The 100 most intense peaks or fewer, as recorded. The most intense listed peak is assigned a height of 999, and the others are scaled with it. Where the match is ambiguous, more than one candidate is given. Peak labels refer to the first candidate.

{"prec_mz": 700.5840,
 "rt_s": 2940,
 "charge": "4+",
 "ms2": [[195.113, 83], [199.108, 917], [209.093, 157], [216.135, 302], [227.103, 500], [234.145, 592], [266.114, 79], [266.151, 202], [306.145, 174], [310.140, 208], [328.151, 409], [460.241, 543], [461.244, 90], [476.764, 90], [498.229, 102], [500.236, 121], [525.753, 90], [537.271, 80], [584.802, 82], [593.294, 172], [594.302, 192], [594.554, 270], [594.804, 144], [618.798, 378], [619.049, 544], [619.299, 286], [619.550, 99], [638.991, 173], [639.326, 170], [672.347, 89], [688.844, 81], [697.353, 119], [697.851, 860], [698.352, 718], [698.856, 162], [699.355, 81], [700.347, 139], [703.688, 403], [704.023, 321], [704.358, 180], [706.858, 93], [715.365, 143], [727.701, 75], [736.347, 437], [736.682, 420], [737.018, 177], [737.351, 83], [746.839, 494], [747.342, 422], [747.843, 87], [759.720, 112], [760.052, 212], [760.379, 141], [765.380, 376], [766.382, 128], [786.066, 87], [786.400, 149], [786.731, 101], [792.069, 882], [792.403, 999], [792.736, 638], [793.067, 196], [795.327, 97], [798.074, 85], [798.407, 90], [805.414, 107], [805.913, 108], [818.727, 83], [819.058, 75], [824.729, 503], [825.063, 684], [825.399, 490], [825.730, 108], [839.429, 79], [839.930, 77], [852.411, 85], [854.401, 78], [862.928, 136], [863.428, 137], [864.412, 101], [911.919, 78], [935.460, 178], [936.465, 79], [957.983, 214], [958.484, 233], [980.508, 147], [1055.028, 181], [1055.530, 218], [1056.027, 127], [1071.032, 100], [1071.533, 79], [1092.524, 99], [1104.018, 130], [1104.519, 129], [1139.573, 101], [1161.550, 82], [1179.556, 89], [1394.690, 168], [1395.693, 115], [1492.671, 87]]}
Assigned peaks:
| m/z | ion |
|---|---|
| 195.113 | int PP |
| 199.108 | b2 |
| 209.093 | int PE-H2O |
| 216.135 | y2-H2O |
| 227.103 | int PE |
| 234.145 | y2 |
| 266.151 | int PPA |
| 310.140 | b3-H2O |
| 328.151 | b3 |
| 460.241 | y4 |
| 461.244 | y4+i |
| 476.764 | y9-H3PO4²⁺ |
| 498.229 | y13³⁺ |
| 500.236 | int PSSID |
| 525.753 | y9²⁺ |
| 537.271 | int PPAPSS |
| 584.802 | y11-H3PO4²⁺ |
| 593.294 | b6 |
| 618.798 | y23⁴⁺ |
| 619.049 | y23⁴⁺+i |
| 619.299 | y23⁴⁺+2i |
| 619.550 | y23⁴⁺+3i |
| 697.353 | y7-H3PO4 |
| 697.851 | y13-H3PO4²⁺ |
| 698.352 | int PESEVR |
| 699.355 | int PESEVR+i |
| 736.347 | y20³⁺ |
| 736.682 | y20³⁺+i |
| 737.018 | y20³⁺+2i |
| 737.351 | y20³⁺+3i |
| 746.839 | y13²⁺ |
| 747.342 | y13²⁺+i |
| 747.843 | y13²⁺+2i |
| 795.327 | y7 |
| 805.414 | y15-H3PO4²⁺ |
| 805.913 | y15-H3PO4²⁺+i |
| 824.729 | y23³⁺ |
| 825.063 | y23³⁺+i |
| 825.399 | y23³⁺+2i |
| 825.730 | y23³⁺+3i |
| 854.401 | y15²⁺ |
| 862.928 | y16-H3PO4²⁺ |
| 863.428 | y16-H3PO4²⁺+i |
| 864.412 | b9 |
| 911.919 | y16²⁺ |
| 1055.028 | y20-H3PO4²⁺ |
| 1055.530 | y20-H3PO4²⁺+i |
| 1056.027 | y20-H3PO4²⁺+2i |
| 1092.524 | b11 |
| 1104.018 | y20²⁺ |
| 1104.519 | y20²⁺+i |
| 1161.550 | b12-H2O |
| 1179.556 | b12 |
| 1394.690 | y13-H3PO4 |
| 1395.693 | y13-H3PO4+i |
| 1492.671 | y13 |
What it could be:
  TPEPPAPSSIDSKPESEVRPAS(+79.97)PESK (0.90)
Modified residues: phosphorylation on S22
Formula: C116H188N31O47P
Monoisotopic mass: 2798.3011 Da
Matched intensity: 62%
Backbone bonds with an ion: 12 of 25
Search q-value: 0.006
Species: Danio rerio
Observed mass: 2798.307 Da
Residues the ladder does not order: T1-P2, P4-A6, P7-S9, P14-E17, V18-R19, P20-S22, P23-E24, S25-K26

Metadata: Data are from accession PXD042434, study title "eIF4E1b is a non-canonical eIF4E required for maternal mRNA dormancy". Source organism: Danio rerio. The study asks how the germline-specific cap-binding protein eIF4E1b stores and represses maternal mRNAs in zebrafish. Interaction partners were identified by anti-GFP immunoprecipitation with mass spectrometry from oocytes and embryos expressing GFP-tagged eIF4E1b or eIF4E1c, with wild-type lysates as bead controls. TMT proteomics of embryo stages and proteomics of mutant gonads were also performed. Proteins were cut into peptides with trypsin. Fragmentation technique: HCD.